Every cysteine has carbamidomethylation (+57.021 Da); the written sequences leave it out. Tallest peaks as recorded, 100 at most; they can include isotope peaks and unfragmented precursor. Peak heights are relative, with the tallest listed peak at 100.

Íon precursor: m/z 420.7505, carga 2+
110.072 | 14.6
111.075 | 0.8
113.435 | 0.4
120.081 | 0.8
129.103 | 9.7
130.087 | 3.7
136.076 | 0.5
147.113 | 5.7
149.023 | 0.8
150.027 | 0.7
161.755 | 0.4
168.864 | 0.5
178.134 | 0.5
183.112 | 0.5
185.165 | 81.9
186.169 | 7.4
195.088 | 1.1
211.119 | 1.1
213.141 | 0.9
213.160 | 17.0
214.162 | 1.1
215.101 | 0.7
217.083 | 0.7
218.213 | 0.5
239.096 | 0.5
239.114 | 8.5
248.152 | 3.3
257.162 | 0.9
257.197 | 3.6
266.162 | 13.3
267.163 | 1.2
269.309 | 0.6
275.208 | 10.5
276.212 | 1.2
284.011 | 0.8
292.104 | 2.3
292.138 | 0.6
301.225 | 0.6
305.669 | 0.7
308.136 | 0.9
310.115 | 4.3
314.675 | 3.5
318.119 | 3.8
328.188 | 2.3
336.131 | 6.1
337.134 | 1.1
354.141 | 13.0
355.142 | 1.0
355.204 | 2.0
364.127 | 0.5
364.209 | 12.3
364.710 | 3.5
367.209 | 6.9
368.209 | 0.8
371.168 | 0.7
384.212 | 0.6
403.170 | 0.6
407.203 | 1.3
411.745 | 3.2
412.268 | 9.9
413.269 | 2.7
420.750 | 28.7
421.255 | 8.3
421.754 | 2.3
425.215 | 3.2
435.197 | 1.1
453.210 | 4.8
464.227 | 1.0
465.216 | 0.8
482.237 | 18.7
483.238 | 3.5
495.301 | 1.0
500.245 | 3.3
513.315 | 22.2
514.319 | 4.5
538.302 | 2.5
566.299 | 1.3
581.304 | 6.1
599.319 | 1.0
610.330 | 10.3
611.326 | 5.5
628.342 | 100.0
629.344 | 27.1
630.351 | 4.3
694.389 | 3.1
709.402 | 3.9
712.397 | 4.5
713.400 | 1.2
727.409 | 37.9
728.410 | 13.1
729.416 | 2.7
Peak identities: [(110.072, "Imm-H"), (111.075, "Imm-H+i"), (129.103, "y1-H2O"), (130.087, "y1-NH3"), (147.113, "y1"), (185.165, "a2"), (186.169, "a2+i"), (211.119, "internal TH-CO"), (213.160, "b2"), (214.162, "b2+i"), (215.101, "internal VD"), (217.083, "internal DT"), (239.114, "internal TH"), (257.162, "y4^2"), (257.197, "y2-H2O"), (266.162, "internal HK"), (267.163, "internal HK+i"), (275.208, "y2"), (276.212, "y2+i"), (305.669, "y5-H2O^2"), (314.675, "y5^2"), (328.188, "b3"), (336.131, "internal DTH-H2O"), (337.134, "internal DTH-H2O+i"), (354.141, "internal DTH"), (355.142, "internal DTH+i"), (355.204, "y6-H2O^2"), (364.209, "y6^2"), (364.710, "y6^2+i"), (367.209, "internal THK"), (368.209, "internal THK+i"), (411.745, "p-H2O^2"), (412.268, "y3"), (413.269, "y3+i"), (420.750, "p^2"), (421.255, "p^2+i"), (421.754, "p^2+2i"), (453.210, "internal VDTH"), (482.237, "internal DTHK"), (483.238, "internal DTHK+i"), (495.301, "y4-H2O"), (513.315, "y4"), (514.319, "y4+i"), (538.302, "a5"), (566.299, "b5"), (610.330, "y5-H2O"), (628.342, "y5"), (629.344, "y5+i"), (630.351, "y5+2i"), (694.389, "b6"), (709.402, "y6-H2O"), (727.409, "y6"), (728.410, "y6+i"), (729.416, "y6+2i")]
Best candidate: LVDTHKK
Est. probability: 0.99
Lower-ranked matches: none
Modified residues: none | Molecular formula: C37H65N11O11 | Calculated monoisotopic mass: 839.4865 Da | Intensity explained: 91% | Cleavages seen: 6 of 6 | Protein: Protein GOLM2 (GOLM2, Q6P4E1) | Protein positions: 73-79 | Taxon: Homo sapiens | Precursor neutral mass: 839.486 Da

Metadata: Sampled organism(s): Homo sapiens. Tandem mass spectra were obtained by HCD.